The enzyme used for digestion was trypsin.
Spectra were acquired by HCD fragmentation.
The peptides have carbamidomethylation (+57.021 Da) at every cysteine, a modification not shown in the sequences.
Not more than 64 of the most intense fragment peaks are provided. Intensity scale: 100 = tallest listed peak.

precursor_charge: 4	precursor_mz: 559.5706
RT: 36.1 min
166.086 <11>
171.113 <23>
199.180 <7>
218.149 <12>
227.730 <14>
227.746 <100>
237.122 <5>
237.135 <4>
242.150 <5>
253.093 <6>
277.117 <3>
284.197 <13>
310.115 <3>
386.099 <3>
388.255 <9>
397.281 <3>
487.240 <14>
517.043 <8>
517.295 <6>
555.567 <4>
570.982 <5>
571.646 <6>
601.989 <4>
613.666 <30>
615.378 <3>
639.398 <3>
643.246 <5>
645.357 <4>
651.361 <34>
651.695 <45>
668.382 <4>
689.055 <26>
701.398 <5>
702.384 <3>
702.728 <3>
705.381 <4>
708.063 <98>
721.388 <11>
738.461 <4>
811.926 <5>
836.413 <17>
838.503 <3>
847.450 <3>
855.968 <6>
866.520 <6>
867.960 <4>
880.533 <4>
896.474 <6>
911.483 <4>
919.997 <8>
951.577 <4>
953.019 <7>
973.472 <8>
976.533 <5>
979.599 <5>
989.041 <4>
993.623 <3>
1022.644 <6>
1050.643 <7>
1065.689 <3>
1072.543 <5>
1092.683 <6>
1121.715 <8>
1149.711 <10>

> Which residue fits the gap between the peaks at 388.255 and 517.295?
Taking the difference yields 129.040, in agreement with glutamate (E), residue mass 129.043.

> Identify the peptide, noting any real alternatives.
IGLIQGNRVLVVHDGFEGLAK (confident, 99%)

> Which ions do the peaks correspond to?
b2 171.113 | y2 218.149 | internal-VH 237.135 | internal-IQ 242.150 | internal-HD 253.093 | internal-FE 277.117 | b3 284.197 | internal-HDG 310.115 | y4 388.255 | b4 397.281 | y9(2+) 487.240 | y19(4+) 517.043 | y5 517.295 | y16(3+) 570.982 | y17(3+) 613.666 | y18(3+) 651.361 | y18(3+) iso1 651.695 | y19(3+) 689.055 | y20(3+) 708.063 | y7 721.388 | y8 836.413 | y16-NH3(2+) 847.450 | y16(2+) 855.968 | y17-NH3(2+) 911.483 | y17(2+) 919.997 | b9 951.577 | b18(2+) 953.019 | y9 973.472 | y18(2+) 976.533 | y10 1072.543